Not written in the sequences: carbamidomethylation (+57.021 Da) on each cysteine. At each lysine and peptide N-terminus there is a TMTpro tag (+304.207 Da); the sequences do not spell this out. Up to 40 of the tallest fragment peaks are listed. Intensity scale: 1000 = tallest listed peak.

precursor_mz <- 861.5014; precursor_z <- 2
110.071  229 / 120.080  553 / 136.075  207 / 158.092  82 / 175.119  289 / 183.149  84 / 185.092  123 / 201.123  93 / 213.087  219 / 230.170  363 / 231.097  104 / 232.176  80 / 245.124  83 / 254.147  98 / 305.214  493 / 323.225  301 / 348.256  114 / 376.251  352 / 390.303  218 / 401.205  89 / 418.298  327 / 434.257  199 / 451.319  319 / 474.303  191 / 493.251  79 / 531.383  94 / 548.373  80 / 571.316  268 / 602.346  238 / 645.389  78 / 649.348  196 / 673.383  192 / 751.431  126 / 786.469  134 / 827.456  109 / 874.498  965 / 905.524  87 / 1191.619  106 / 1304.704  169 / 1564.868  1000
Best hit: ILTTDGLTEVISR
Reliability: confident, 99%
PTMs: only the fixed ones
Formula: C69[13C]7H133N17[15N]2O25
Intensity explained: 35%
Bonds covered: 6 of 12
Species: Mus musculus
Neutral mass: 1720.988 Da
Stretches of unproven order: T3-D5, L7-E9, V10-S12
Peak annotations: 158.092 -> y1-NH3 | 175.119 -> y1 | 245.124 -> y2-NH3 | 305.214 -> intact tag | 390.303 -> a1 | 401.205 -> internal GLTE | 418.298 -> b1 | 474.303 -> y4 | 531.383 -> b2 | 874.498 -> y8 | 905.524 -> b6 | 1191.619 -> y11 | 1304.704 -> y12

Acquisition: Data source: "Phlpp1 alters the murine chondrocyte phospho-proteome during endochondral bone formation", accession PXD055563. Organism: Mus musculus. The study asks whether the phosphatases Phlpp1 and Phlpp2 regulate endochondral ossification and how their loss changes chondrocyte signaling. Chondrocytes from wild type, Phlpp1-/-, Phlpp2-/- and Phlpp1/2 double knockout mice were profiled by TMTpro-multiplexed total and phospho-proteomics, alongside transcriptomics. The peptides come from proteins digested with trypsin. The peptides were measured on Orbitrap Fusion Lumos.